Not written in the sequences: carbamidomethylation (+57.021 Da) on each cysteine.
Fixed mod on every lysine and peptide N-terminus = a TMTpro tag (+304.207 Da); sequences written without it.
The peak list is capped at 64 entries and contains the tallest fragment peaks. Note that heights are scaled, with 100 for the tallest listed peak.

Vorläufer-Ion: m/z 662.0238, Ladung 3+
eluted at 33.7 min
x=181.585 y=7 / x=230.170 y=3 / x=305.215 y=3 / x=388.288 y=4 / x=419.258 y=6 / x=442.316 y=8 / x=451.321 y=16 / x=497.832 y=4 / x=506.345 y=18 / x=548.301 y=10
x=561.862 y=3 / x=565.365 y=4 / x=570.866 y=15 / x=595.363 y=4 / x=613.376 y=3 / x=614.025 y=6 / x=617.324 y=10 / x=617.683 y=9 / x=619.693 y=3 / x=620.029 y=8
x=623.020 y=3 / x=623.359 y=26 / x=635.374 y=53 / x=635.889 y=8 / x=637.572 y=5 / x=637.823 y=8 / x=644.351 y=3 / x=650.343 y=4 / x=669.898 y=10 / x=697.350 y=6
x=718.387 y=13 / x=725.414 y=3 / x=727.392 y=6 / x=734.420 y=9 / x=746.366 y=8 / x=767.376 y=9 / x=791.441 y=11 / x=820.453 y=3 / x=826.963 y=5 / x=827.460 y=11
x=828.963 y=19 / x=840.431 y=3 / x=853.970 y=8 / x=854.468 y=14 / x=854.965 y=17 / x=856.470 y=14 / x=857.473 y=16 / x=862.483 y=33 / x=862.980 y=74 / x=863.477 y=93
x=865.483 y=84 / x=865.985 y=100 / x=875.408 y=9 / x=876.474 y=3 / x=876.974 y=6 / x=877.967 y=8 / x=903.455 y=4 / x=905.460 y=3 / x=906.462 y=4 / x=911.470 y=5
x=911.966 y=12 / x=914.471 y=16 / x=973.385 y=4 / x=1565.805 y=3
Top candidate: NES[Phospho]EEQKK (99%)
Molecular formula: C63[13C]21H142N15[15N]6O30P
Precursor mass error: -0.0 ppm
Bond coverage: 6 of 7
Source protein: CCR4-NOT transcription complex subunit 4, putative (PF3D7_1235300, Q8I569)
Order taken from the database: S3-E4
Assignments:
  305.22 tag ion
  419.26 b1
  442.32 y2++
  451.32 y1
  497.83 y3-NH3++
  506.35 y3++
  548.30 b2
  561.86 y4-H2O++
  570.87 y4++
  617.32 b3-H3PO4
  669.90 y6-H3PO4++
  718.39 b7-H3PO4++
  734.42 y7-H3PO4++
  746.37 b4-H3PO4
  767.38 b7++
  875.41 b5-H3PO4
  973.39 b5
  1565.81 y7

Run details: This one is from Plasmodium falciparum 3D7. Proteins were subjected to digestion with trypsin. Instrument: Orbitrap Eclipse; fragmentation: CID.